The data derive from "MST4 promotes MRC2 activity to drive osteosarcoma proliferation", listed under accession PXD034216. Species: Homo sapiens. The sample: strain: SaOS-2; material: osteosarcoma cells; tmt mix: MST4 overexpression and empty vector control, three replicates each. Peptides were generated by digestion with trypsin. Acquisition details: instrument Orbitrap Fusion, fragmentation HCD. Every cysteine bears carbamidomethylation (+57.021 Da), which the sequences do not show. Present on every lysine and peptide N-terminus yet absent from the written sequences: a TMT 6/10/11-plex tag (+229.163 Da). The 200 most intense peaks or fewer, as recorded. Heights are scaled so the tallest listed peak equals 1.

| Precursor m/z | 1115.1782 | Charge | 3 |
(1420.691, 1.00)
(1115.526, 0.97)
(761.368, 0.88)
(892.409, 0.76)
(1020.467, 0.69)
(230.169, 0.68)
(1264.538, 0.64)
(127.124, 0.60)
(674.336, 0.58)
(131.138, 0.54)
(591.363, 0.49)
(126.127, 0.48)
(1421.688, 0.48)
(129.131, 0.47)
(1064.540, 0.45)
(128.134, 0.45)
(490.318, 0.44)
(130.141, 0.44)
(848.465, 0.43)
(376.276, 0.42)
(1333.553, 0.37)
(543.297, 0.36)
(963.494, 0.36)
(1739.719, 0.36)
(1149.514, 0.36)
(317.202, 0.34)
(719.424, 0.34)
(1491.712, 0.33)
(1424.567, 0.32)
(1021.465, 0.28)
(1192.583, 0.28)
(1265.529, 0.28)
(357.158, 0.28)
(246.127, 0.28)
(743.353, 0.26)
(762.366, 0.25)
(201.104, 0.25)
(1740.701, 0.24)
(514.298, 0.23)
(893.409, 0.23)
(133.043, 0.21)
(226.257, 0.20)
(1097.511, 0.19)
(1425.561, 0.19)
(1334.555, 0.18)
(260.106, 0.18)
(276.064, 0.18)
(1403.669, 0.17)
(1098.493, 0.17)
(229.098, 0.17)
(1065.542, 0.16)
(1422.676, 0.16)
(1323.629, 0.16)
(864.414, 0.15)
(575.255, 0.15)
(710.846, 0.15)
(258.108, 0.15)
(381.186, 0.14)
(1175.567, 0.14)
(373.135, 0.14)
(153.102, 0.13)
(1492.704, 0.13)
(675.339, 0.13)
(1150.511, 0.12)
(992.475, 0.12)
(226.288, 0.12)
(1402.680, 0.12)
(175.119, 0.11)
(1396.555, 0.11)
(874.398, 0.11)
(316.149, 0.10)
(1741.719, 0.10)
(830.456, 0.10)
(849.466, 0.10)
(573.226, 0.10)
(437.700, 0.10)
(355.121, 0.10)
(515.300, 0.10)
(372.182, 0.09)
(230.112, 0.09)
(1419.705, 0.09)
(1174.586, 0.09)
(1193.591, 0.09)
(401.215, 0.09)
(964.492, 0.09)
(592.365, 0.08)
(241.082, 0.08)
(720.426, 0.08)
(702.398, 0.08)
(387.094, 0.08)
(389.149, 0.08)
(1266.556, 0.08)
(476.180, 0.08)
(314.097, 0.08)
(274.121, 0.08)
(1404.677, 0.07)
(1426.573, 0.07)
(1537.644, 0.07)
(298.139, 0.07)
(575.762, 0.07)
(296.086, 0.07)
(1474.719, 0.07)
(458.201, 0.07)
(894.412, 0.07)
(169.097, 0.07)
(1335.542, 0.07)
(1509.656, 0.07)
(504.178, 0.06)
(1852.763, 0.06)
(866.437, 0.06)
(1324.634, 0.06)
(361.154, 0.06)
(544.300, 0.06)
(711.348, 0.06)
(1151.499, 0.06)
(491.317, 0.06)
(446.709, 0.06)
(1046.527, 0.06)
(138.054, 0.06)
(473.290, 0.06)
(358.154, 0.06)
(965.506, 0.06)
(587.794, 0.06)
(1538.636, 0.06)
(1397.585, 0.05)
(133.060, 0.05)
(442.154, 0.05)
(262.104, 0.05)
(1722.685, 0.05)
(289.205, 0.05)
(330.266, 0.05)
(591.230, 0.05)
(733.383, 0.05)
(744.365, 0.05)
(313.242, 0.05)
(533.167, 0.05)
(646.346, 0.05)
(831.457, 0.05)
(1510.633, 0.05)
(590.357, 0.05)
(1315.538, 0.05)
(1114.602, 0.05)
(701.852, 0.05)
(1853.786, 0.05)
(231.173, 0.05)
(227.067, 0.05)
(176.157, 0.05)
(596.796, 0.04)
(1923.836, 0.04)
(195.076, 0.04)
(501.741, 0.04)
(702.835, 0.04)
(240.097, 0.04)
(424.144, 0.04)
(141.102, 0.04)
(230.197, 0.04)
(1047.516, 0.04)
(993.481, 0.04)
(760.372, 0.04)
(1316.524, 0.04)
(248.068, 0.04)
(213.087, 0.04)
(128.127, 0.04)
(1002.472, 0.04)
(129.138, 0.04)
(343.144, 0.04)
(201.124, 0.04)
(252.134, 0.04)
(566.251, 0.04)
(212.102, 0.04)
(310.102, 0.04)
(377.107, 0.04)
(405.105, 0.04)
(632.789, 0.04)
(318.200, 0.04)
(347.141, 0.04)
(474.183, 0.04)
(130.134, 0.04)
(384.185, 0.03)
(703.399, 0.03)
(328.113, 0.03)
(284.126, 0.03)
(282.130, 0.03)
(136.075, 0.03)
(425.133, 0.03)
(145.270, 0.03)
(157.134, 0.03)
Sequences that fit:
#1 SPEMSMQEDCISDIAPMQTDEQTNK - 99%
Chemical formula: C130[13C]8H225N33[15N]2O52S4
Mass error: -0.1 ppm
Matched intensity: 72%
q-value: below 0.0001
Protein match: Protein O-GlcNAcase (OGA, O60502)
Protein's organism: Homo sapiens
Order taken from the database: P2-E3, S12-D13, I14-A15, M17-Q18
Fragment matches:
- 126.127: reporter ion
- 127.124: reporter ion
- 128.127: reporter ion
- 128.134: reporter ion
- 129.131: reporter ion
- 129.138: reporter ion
- 130.134: reporter ion
- 130.141: reporter ion
- 131.138: reporter ion
- 133.043: imm. C(cam)
- 141.102: AP-CO internal
- 169.097: AP internal
- 201.104: PM-CO internal
- 201.124: IS internal
- 212.102: QT-H2O internal
- 229.098: PM internal
- 230.112: QT internal
- 230.169: whole tag
- 231.173: whole tag isotope
- 240.097: QE-H2O internal
- 246.127: CI-CO internal
- 248.068: DC-CO internal
- 258.108: QE internal
- 260.106: MQ internal
- 274.121: CI internal
- 276.064: DC internal
- 289.205: a1
- 298.139: ISD-H2O internal
- 316.149: ISD internal
- 317.202: b1
- 343.144: CIS-H2O internal
- 347.141: SMQ internal
- 355.121: QED-H2O internal
- 357.158: PMQ internal
- 361.154: CIS internal
- 373.135: QED internal
- 376.276: y1
- 387.094: EDC-H2O internal
- 389.149: MQE internal
- 405.105: EDC internal
- 473.290: y2-NH3
- 474.183: QTDE internal
- 476.180: SMQE internal
- 490.318: y2
- 491.317: y2 isotope
- 504.178: MQED internal
- 533.167: QEDC internal
- 543.297: b3
- 544.300: b3 isotope
- 587.794: y8-H2O^2+
- 591.363: y3
- 592.365: y3 isotope
- 646.346: a4
- 674.336: b4
- 675.339: b4 isotope
- 702.398: y4-NH3
- 703.399: y4-NH3 isotope
- 710.846: y10^2+
- 711.348: y10^2+ isotope
- 719.424: y4
- 720.426: y4 isotope
- 743.353: b5-H2O
- 761.368: b5
- 762.366: b5 isotope
- 830.456: y5-H2O
- 831.457: y5-H2O isotope
- 848.465: y5
- 849.466: y5 isotope
- 864.414: a6
- 874.398: b6-H2O
- 892.409: b6
- 893.409: b6 isotope
- 894.412: b6 2nd isotope
- 963.494: y6
- 964.492: y6 isotope
- 992.475: a7
- 993.481: a7 isotope
- 1020.467: b7
- 1021.465: b7 isotope
- 1046.527: y7-H2O
- 1047.516: y7-NH3
- 1064.540: y7
- 1065.542: y7 isotope
- 1149.514: b8
- 1150.511: b8 isotope
- 1174.586: y8-H2O
- 1175.567: y8-NH3
- 1264.538: b9
- 1323.629: y9
- 1324.634: y9 isotope
- 1402.680: y10-H2O
- 1403.669: y10-NH3
- 1404.677: y10-NH3 isotope
- 1420.691: y10
- 1421.688: y10 isotope
- 1424.567: b10
- 1425.561: b10 isotope
- 1426.573: b10 2nd isotope
- 1509.656: a11
- 1537.644: b11
- 1538.636: b11 isotope
- 1722.685: b13-NH3
- 1739.719: b13
- 1923.836: b15